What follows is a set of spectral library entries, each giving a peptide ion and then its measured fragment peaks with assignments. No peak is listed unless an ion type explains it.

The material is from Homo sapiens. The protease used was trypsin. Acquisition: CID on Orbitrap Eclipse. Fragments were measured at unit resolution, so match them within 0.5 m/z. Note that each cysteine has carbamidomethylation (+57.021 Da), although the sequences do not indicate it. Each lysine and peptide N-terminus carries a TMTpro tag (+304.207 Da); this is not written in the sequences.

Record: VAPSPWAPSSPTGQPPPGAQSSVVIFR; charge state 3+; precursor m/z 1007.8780
322.21 23 y2
404.30 39 b1
435.29 30 y3
475.36 50 b2
534.35 35 y4
629.50 104 y12 2+
659.42 60 b4
678.07 999 y13 2+
807.51 25 y7
869.67 145 y17 2+
913.33 102 y18 2+
935.57 27 y8
942.57 187 b6
943.59 64 b6 isotope
1013.60 203 b7
1014.60 96 b7 isotope
1040.75 89 y21 2+
1160.61 44 y11
1197.66 41 b9
1198.64 29 b9 isotope
1257.69 43 y12
1258.70 25 y12 isotope
1284.76 134 b10
1285.75 70 b10 isotope
1354.79 524 y13
1355.81 300 y13 isotope
1424.25 25 b26 2+
1667.85 281 b14
1668.92 198 b14 isotope
1738.03 20 y17
Probability correct: 99%

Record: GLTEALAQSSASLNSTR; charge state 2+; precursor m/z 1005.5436
362.30 125 b1
447.35 67 a2
475.36 233 b2
477.27 75 y4
576.39 188 b3
590.31 116 y5
677.43 319 y6
687.45 91 b4-H2O
705.46 561 b4
706.49 65 b4 isotope
748.41 216 y7
758.48 61 b5-H2O
776.49 675 b5
777.45 80 b5 isotope
835.47 254 y8
836.58 52 y8 isotope
861.63 97 a6
889.57 969 b6
890.56 155 b6 isotope
904.54 60 y9-H2O
922.49 645 y9
923.46 90 y9 isotope
960.61 628 b7
961.61 141 b7 isotope
996.73 223 p-H2O 2+
1032.48 49 y10-H2O
1033.57 107 y10-NH3
1050.53 494 y10
1051.55 101 y10 isotope
1088.65 476 b8
1089.79 58 b8 isotope
1104.55 48 y11-NH3
1121.59 999 y11
1122.59 147 y11 isotope
1157.69 48 b9-H2O
1175.69 188 b9
1176.54 50 b9 isotope
1234.69 462 y12
1235.65 102 y12 isotope
1244.70 103 b10-H2O
1262.73 64 b10
1305.71 768 y13
1306.76 146 y13 isotope
1315.76 221 b11-H2O
1333.77 101 b11
1402.79 65 b12-H2O
1416.75 51 y14-H2O
1420.78 100 b12
1434.79 369 y14
1435.77 71 y14 isotope
1515.90 119 b13-H2O
1535.80 544 y15
1536.83 115 y15 isotope
1647.91 70 b14
1648.93 158 y16
1735.03 51 b15
1835.95 90 b16
1836.95 71 b16 isotope
Probability correct: 99%

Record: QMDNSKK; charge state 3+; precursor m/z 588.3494
451.29 999 y1
452.27 168 y1 isotope
543.00 496 y4 2+
564.40 235 b2
565.40 68 b2 isotope
600.44 107 y5 2+
657.08 701 b6 2+
661.41 48 b3-H2O
662.42 15 b3-H2O isotope
679.42 355 b3
680.40 106 b3 isotope
1084.59 30 y4
1085.58 18 y4 isotope
1199.61 224 y5
1200.65 163 y5 isotope
Probability correct: 95%